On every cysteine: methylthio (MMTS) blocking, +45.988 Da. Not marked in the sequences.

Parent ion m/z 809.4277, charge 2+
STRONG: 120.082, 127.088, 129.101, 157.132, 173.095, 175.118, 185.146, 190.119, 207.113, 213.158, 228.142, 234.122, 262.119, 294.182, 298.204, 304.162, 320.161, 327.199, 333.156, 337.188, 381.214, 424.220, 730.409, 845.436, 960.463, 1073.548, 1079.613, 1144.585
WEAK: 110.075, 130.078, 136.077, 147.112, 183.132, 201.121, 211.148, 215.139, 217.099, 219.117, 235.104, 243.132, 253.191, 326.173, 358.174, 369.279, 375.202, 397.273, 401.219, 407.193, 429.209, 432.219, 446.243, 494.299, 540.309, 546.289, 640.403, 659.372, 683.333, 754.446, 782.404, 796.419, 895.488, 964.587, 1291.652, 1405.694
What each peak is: 175.118: y1+; 304.162: y2+; 546.289: y4+; 659.372: y5+; 730.409: y6+; 845.436: y7+; 960.463: y8+; 1073.548: y9+; 1144.585: y10+; 1291.652: y11+; 1405.694: y12+; 213.158: b2+; 327.199: b3+; 333.156: NFA internal; 375.202: LNF internal; 446.243: LNFA internal; 120.082: imm. F
First choice: VLNFAIDDAILEER - confident
Modified residues: none | Molecular formula: C72H116N18O24 | Calculated mass: 1616.8410 Da | Precursor error: -0.1 ppm | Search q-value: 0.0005

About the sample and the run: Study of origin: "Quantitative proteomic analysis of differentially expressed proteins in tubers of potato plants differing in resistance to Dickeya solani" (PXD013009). Organism: Solanum tuberosum. Conditions of this sample: material: tuber tissue. Protein digestion was performed with trypsin. Measured on Q Exactive.